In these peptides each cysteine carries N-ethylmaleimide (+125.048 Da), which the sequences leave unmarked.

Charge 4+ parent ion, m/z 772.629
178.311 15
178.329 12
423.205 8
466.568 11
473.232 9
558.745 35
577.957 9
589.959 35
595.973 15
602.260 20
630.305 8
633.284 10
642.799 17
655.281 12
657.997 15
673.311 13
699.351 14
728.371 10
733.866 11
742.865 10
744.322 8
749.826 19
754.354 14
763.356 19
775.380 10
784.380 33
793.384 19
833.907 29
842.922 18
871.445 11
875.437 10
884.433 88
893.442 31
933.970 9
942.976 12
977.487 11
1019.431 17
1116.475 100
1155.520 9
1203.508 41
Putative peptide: LRTNHFGHTGYISTVTVSPDGSLCASGGK
ID confidence: 0.90
Formula: C133H207N39O44S | Backbone bonds with an ion: 8 of 28 | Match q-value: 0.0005 | Observed mass: 3086.487 Da
Identified fragments:
| m/z | ion |
|---|---|
| 1019.431 | y10 |
| 1116.475 | y11 |
| 558.745 | y11^2+ |
| 1203.508 | y12 |
| 602.260 | y12^2+ |
| 699.351 | b12^2+ |
| 466.568 | b12^3+ |
| 742.865 | b13^2+ |
| 793.384 | b14^2+ |
| 842.922 | b15^2+ |
| 893.442 | b16^2+ |
| 942.976 | b17^2+ |
| 657.997 | b18^3+ |
| 473.232 | b8-H2O^2+ |
| 784.380 | b14-H2O^2+ |
| 833.907 | b15-H2O^2+ |
| 884.433 | b16-H2O^2+ |
| 933.970 | b17-H2O^2+ |
| 977.487 | b18-H2O^2+ |

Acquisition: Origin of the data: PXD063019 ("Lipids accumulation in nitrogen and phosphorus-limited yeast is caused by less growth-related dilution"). The study's record names Yarrowia lipolytica and Rhodotorula toruloides. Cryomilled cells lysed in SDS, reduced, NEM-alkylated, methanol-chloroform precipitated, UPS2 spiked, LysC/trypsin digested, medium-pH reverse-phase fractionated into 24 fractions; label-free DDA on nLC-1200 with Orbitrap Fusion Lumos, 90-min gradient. Conditions of this sample: strain: IFO0880; material: cells; method: label-free data-dependent acquisition, Orbitrap Fusion Lumos. Digested with trypsin. Fragmented by HCD.